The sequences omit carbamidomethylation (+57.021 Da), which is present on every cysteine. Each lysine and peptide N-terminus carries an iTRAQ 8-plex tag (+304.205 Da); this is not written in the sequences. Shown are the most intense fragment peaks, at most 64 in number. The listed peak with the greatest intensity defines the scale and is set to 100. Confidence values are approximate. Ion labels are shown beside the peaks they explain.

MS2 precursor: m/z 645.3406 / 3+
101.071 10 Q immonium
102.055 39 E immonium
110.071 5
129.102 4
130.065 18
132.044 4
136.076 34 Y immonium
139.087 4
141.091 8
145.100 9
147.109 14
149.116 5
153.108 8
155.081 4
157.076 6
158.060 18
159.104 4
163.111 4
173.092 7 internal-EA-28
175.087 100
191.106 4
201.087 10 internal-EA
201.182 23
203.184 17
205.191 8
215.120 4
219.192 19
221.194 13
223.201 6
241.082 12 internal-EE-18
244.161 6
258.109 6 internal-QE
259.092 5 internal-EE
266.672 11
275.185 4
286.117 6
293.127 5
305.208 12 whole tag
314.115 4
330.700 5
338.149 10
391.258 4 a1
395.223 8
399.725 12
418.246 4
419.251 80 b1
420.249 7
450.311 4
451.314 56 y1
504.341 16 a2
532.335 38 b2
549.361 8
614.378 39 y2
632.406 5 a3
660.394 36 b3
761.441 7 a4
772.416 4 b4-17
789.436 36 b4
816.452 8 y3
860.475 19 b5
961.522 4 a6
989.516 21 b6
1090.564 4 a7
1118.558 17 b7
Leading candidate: NLQEAEEW(+15.99)YK, probability 0.90
PTMs: oxidation on W8
Molecular formula: C73[13C]14H132N20[15N]2O27
Theoretical neutral mass: 1933.0043 Da
Precursor mass error: -2.2 ppm
Matched intensity: 57%
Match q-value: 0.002
Residues whose order the peaks leave open: none

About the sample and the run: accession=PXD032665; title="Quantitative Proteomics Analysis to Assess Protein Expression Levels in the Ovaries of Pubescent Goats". The sample under study is from Capra hircus. Proteins were digested with trypsin. Tandem mass spectra were obtained on Q Exactive HF.